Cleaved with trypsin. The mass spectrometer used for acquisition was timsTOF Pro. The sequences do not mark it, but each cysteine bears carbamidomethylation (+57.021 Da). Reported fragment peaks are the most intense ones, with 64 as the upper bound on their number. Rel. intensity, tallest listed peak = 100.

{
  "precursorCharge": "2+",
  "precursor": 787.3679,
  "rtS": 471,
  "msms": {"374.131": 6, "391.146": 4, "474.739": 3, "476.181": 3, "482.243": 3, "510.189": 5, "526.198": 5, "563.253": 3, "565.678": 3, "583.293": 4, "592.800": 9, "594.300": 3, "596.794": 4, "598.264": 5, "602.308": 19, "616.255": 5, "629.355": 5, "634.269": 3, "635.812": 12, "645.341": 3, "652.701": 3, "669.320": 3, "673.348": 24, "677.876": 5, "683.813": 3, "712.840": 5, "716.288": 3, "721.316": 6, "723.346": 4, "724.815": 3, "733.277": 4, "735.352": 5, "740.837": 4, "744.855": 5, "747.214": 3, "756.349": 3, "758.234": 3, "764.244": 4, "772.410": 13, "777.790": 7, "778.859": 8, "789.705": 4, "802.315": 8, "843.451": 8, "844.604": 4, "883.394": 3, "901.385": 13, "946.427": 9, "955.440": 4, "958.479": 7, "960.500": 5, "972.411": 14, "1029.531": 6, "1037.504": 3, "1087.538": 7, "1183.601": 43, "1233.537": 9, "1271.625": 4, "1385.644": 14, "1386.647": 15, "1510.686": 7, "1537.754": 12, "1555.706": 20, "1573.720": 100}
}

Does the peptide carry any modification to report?
No.

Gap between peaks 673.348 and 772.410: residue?
Subtraction gives 99.062, which matches the residue mass of valine (V) (99.068).

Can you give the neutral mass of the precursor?
Using (m/z − 1.00728) × 2, the mass is 1572.721 Da.

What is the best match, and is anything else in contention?
- STDSPGADAVAPESAAK (secure, 99%)

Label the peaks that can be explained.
{"391.15": "b4+", "583.29": "y13-H2O++", "602.31": "y6+", "616.26": "b7+", "635.81": "y14++", "673.35": "y7+", "772.41": "y8+", "778.86": "parent-NH3++", "802.32": "b9+", "843.45": "y9+", "901.39": "b10+", "958.48": "y10+", "972.41": "b11+", "1183.60": "y13+", "1385.64": "y15+", "1386.65": "y15+ isotope", "1573.72": "parent+"}

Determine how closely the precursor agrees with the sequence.
Theory gives m/z 787.3706; the error is then -3.5 ppm.

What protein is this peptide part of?
Crystallin beta-gamma domain containing 1 (Crybg1, A0A0G2JG52), residues 393 to 409.

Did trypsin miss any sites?
None present.

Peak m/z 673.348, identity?
The annotation at m/z 673.348 is y7+, which stands for the last 7 residues (APESAAK), charge 1+.